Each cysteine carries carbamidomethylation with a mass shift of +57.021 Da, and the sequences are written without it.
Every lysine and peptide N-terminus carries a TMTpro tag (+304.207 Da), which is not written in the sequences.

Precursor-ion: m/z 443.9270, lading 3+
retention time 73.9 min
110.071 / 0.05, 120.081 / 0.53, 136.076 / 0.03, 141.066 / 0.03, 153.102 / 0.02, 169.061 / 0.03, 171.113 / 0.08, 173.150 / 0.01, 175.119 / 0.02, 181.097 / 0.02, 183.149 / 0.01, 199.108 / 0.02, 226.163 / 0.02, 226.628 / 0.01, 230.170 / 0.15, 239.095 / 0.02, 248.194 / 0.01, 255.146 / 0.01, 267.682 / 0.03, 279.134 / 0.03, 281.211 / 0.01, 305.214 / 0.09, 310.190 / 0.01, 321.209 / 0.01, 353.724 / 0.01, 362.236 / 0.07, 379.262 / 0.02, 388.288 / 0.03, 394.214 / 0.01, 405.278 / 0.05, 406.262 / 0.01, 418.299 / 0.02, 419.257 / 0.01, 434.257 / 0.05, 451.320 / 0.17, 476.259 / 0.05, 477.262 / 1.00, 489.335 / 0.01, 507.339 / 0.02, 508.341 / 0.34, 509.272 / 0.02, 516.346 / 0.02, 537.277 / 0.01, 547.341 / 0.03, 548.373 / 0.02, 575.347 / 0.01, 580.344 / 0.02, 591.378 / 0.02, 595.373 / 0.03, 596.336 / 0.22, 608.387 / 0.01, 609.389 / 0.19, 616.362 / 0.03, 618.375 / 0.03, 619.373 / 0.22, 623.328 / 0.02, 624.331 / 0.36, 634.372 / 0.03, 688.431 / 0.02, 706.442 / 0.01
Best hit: GDFPTGK
Probability: 99%
Chemical formula: C48[13C]14H98N10[15N]4O17 | Calculated mass: 1328.7585 Da | Mass error: +0.5 ppm | Protein: Thyroid hormone receptor-associated protein 3 (THRAP3, Q9Y2W1) | Protein positions: 552-558 | Taxon: Homo sapiens | Residues the ladder does not order: none
Peak assignments:
| m/z | ion |
|---|---|
| 451.32 | y(1) |
| 226.16 | y(1)(2+) |
| 508.34 | y(2) |
| 609.39 | y(3) |
| 706.44 | y(4) |
| 353.72 | y(4)(2+) |
| 362.24 | b(1) |
| 477.26 | b(2) |
| 624.33 | b(3) |
| 591.38 | y(3)-H2O |
| 688.43 | y(4)-H2O |
| 476.26 | y(6)-NH3(2+) |
| 596.34 | a(3) |
| 171.11 | internal-PT-CO |
| 181.10 | internal-PT-H2O |
| 199.11 | internal-PT |
| 120.08 | Imm-F |
| 305.21 | intact tag |

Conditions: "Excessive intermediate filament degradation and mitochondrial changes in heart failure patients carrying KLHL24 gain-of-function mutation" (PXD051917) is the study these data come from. Sample from Homo sapiens. The peptides come from proteins digested with trypsin. Run on Orbitrap Exploris 480, fragmented with HCD.